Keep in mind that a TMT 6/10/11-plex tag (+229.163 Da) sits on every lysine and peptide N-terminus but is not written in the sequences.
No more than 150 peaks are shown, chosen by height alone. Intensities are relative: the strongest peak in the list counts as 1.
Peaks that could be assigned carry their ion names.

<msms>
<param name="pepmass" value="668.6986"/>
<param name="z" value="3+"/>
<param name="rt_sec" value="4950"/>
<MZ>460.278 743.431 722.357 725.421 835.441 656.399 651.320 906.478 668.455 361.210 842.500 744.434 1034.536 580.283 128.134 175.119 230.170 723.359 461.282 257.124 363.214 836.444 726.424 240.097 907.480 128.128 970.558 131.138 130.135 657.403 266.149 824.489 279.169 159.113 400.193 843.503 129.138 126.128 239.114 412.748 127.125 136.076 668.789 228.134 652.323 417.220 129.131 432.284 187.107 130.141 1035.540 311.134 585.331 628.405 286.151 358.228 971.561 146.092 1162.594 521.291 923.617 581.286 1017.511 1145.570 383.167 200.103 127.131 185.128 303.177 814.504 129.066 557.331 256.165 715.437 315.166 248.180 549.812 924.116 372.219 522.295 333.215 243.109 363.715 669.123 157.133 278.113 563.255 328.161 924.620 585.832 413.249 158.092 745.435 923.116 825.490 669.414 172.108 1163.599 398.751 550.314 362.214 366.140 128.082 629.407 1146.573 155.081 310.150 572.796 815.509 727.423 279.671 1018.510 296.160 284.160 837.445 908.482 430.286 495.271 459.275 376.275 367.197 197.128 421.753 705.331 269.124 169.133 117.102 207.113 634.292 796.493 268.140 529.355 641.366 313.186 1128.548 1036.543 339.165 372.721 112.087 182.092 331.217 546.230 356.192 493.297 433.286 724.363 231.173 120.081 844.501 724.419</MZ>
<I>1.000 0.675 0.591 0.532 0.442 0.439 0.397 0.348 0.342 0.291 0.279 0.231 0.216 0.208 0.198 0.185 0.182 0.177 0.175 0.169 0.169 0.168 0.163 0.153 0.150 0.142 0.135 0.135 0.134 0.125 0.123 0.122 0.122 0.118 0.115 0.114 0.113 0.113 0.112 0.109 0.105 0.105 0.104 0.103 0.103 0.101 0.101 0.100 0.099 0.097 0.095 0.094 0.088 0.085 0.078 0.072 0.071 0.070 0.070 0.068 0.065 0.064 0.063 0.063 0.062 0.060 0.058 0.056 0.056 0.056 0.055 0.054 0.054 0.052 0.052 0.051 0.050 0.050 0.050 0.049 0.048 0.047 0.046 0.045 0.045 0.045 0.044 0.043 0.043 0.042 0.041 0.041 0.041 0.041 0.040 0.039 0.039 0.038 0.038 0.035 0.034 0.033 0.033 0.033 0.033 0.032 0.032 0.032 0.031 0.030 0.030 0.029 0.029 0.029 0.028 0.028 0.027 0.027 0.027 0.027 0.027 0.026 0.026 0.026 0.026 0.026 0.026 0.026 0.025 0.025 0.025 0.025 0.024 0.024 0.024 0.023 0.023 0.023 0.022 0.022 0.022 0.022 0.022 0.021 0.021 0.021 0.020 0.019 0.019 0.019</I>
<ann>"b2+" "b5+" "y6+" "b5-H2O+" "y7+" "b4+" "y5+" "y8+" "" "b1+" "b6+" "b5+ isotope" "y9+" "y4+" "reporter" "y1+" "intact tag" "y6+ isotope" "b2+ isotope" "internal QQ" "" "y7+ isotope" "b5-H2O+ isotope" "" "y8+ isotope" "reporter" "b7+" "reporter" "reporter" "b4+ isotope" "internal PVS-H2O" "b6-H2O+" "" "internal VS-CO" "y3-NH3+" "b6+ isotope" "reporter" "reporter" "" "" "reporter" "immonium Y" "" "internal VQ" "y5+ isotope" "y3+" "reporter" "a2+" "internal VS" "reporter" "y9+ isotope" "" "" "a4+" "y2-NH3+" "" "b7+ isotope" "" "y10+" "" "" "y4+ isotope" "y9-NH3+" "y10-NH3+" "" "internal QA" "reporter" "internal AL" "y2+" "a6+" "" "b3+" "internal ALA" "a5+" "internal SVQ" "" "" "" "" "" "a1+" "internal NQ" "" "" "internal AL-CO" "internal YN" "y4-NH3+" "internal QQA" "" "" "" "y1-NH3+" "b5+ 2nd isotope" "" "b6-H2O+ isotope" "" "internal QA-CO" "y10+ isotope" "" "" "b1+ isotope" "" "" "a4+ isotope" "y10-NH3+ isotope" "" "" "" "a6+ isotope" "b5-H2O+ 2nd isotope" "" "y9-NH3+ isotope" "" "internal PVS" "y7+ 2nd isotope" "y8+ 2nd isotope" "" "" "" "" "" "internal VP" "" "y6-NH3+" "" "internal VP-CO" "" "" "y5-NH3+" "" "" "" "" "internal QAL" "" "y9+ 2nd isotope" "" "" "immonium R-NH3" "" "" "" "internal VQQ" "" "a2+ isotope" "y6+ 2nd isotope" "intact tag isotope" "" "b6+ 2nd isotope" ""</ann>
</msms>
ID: MVPVSVQQALAAYNQR (0.99)
Modified residues: only the fixed ones | Precursor mass error: -4.3 ppm | Intensity explained: 79% | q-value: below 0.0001 | Order taken from the database: none

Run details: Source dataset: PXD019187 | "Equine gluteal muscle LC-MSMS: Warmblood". The sample comes from Equus caballus. Experimental condition: strain: Warmblood; material: gluteus medius muscle; mixed groups: myofibrillar myopathy and control horses in one TMT10 set; extract: RIPA buffer protein extract, tryptic peptides. Enzyme used for proteolysis: trypsin. Instrument used: Q Exactive HF.